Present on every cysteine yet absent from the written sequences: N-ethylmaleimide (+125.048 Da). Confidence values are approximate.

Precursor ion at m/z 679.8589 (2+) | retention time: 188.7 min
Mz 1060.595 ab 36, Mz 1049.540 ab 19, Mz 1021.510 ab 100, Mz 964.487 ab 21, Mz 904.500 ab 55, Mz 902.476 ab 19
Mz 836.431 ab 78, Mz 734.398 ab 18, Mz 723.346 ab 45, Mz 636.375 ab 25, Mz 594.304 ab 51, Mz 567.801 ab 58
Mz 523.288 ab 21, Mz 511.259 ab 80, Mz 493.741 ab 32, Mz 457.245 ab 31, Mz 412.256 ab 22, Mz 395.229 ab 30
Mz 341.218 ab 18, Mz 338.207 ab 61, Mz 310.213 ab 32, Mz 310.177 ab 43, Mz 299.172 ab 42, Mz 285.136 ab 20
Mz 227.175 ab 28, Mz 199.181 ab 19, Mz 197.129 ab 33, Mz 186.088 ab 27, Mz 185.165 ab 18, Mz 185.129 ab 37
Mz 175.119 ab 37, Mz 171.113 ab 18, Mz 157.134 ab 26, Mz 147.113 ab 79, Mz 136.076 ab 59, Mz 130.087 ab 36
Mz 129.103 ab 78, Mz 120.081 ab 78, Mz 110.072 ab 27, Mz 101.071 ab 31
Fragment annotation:
147.113	y1 +K
310.177	y2 +Y
457.245	y3 +F
594.304	y4 +H
723.346	y5 +E
836.431	y6 +L
964.487	y7 +Q
1021.510	y8 +G
511.259	y8 2+
567.801	y9 2+ +I
338.207	b3 +[Gln->pyro-Glu]-QLI
395.229	b4 +G
523.288	b5 +Q
636.375	b6 +L
902.476	b8 +EH
1049.540	b9 +F
129.103	y1-H2O
130.087	y1-NH3
197.129	a2
310.213	a3
171.113	IG internal
186.088	GQ internal
199.181	LI-CO internal
227.175	LI internal
285.136	HF internal
299.172	IGQ internal
412.256	LIGQ internal
101.071	Q immonium
110.072	H immonium
120.081	F immonium
136.076	Y immonium
Ranked matches:
1. [Gln->pyro-Glu]-QLIGQLEHFYK (confident, 99%)
Modifications: cyclisation to pyroglutamate on the N-terminus; Monoisotopic mass: 1357.7030 Da; Bond coverage: 9 of 10; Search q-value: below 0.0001; Neutral mass: 1357.703 Da; Order taken from the database: Q1-L2

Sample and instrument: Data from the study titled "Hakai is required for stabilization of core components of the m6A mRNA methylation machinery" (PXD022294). Organism(s): Drosophila melanogaster. The sample: strain: S2R+; material: cells; genotype: control knockdown (lacZ dsRNA). Digestion protease: trypsin. Which instrument and fragmentation? Q Exactive Plus and HCD.